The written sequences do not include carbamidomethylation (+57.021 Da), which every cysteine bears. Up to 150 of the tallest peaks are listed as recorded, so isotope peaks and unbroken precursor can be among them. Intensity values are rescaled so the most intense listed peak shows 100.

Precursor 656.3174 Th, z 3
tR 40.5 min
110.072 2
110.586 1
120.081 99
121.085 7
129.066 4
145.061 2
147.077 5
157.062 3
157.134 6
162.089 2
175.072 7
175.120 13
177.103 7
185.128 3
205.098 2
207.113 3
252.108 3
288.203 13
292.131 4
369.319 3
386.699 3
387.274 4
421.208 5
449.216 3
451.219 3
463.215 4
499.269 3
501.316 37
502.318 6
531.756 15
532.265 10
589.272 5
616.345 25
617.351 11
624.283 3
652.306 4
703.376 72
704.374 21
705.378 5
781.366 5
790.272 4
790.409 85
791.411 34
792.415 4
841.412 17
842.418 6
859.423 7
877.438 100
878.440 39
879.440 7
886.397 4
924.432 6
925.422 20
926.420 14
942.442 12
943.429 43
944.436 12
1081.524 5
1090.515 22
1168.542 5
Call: LAQHN(deam)SFSGFSSSDNVLR
Conf.: more likely than not
Close rivals: LAQ(deam)HNSFSGFSSSDNVLR (less likely)
The fragments leave the site open.
Source protein: Raftlin-2 (RFTN2, Q52LD8)
Position in protein: 465-482
Precursor neutral mass: 1965.930 Da
Fragment assignments (best match): 110.072: immonium H, 120.081: immonium F, 121.085: immonium F iso1, 145.061: int(SG), 147.077: int(SS-CO), 157.062: int(SS-H2O), 157.134: a2, 175.072: int(SS), 175.120: y1, 177.103: int(GF-CO), 185.128: b2, 205.098: int(GF), 288.203: y2, 292.131: int(FSG), 386.699: y7-H2O++, 387.274: y3, 463.215: b9-H2O++, 501.316: y4, 502.318: y4 iso1, 532.265: y10-H2O++, 589.272: b11++, 616.345: y5, 617.351: y5 iso1, 624.283: b12-NH3++, 652.306: b6, 703.376: y6, 704.374: y6 iso1, 705.378: y6 iso2, 781.366: b7-H2O, 790.409: y7, 791.411: y7 iso1, 792.415: y7 iso2, 859.423: y8-H2O, 877.438: y8, 878.440: y8 iso1, 879.440: y8 iso2, 886.397: b8, 925.422: b9-H2O, 926.420: b9-H2O iso1, 943.429: b9, 944.436: b9 iso1, 1081.524: y10, 1090.515: b10, 1168.542: y11

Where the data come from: Sample organism: Homo sapiens. Enzyme: trypsin. The data were collected using HCD fragmentation.